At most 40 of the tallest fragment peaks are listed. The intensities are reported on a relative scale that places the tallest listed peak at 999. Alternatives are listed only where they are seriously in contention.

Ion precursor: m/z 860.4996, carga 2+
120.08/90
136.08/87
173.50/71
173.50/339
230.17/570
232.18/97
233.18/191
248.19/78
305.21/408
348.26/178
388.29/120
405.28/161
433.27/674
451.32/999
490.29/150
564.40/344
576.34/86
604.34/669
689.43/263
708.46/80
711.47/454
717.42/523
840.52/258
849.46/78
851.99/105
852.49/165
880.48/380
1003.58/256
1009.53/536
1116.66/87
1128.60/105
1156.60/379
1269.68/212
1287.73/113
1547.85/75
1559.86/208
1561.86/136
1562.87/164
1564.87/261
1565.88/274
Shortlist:
1. [+304.2071]-QGNLYEFLK[+304.2071] | 99%
Elemental formula: C68[13C]14H128N14[15N]4O21
Mass error: -0.4 ppm
Intensity explained: 72%
Bonds covered: 8 of 8
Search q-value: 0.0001
Order taken from the database: none
Identified fragments:
- immonium F, 120.08
- immonium Y, 136.08
- whole tag, 305.21
- a1, 405.28
- b1, 433.27
- y1, 451.32
- b2, 490.29
- y2, 564.40
- a3, 576.34
- b3, 604.34
- a4, 689.43
- y3, 711.47
- b4, 717.42
- y4, 840.52
- p-NH3++, 851.99
- a5, 852.49
- b5, 880.48
- y5, 1003.58
- b6, 1009.53
- y6, 1116.66
- a7, 1128.60
- b7, 1156.60
- b8, 1269.68
- y8, 1287.73

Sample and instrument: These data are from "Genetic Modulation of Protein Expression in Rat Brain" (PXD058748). The sample under study is from Rattus norvegicus. The protease here was trypsin. Instrument and fragmentation method: Orbitrap Fusion, HCD.